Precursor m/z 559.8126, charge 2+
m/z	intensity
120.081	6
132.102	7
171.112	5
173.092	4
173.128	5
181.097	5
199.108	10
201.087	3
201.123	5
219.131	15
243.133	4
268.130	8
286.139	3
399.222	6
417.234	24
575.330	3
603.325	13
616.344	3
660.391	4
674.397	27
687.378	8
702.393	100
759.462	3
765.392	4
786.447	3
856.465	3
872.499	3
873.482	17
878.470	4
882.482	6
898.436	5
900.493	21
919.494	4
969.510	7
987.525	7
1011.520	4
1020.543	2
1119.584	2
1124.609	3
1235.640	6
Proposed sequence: RPSYVVPTSL, likely
Explained peaks: 132.102 y1 | 219.131 y2 | 417.234 y4 | 603.325 b5 | 702.393 b6 | 900.493 b8 | 987.525 b9 | 201.123 y2-H2O | 399.222 y4-H2O | 882.482 b8-H2O | 969.510 b9-H2O | 575.330 a5 | 674.397 a6 | 872.499 a8 | 171.112 PT-CO internal | 181.097 PT-H2O internal | 199.108 PT internal | 268.130 PTS-H2O internal | 286.139 PTS internal

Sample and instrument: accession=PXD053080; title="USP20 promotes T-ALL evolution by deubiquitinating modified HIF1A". This sample is of Homo sapiens origin. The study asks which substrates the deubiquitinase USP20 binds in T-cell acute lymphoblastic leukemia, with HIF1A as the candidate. Recorded for this sample: material: cell lysate immunoprecipitate; genotype: USP20-Flag overexpression; treatment: anti-Flag (USP20-Flag) pull-down. The peptides result from digestion with trypsin. Instrument of acquisition: Orbitrap Exploris 480. Fragment peaks have been charge-reduced to 1+ wherever their charge could be determined.